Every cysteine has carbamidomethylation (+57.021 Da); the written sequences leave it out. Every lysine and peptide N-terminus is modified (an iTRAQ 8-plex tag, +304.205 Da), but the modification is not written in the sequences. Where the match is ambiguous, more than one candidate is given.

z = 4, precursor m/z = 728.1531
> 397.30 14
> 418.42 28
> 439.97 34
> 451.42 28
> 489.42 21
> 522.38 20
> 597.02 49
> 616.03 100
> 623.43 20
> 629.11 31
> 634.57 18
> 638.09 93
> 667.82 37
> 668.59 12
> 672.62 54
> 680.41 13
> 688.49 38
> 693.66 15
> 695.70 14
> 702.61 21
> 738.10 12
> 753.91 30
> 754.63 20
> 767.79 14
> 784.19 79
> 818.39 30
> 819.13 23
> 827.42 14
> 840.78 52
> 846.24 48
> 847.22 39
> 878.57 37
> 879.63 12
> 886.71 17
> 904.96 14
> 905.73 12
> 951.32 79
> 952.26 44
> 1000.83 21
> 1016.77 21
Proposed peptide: IAPSAAASQELYEPGLEPSATAK, probability 0.90
Elemental formula: C115[13C]14H209N31[15N]2O42
Precursor mass error: +6.5 ppm
Matched intensity: 48%
Backbone bonds with an ion: 11 of 22
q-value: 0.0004
Protein: Spectrin repeat containing nuclear envelope protein 1 (Syne1, A0ABK0LEP2)
Protein positions: 5917-5939
Order not shown by the fragments: P3-Q9, P14-E17, P18-A20
Assignments: 418.42: b1; 439.97: y6^2; 451.42: y1; 489.42: b2; 522.38: y2; 623.43: y3; 638.09: y10^2; 672.62: b11^2; 702.61: y11^2; 753.91: b12^2; 784.19: y12^2; 818.39: b13^2; 840.78: y13^2; 878.57: y6; 879.63: y6 M+1; 886.71: b15-H2O^2 or b7; 904.96: y14^2; 1016.77: b17^2

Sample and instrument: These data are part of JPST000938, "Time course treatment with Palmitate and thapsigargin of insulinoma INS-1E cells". The sample analysed here came from Rattus rattus. Sample details: material: INS-1E insulinoma cells; strain: INS-1E. Proteolysis: trypsin. Mass spectrometer: LTQ Orbitrap Velos. Fragmentation method: CID. Fragment masses are of low resolution, good to about 0.5 m/z.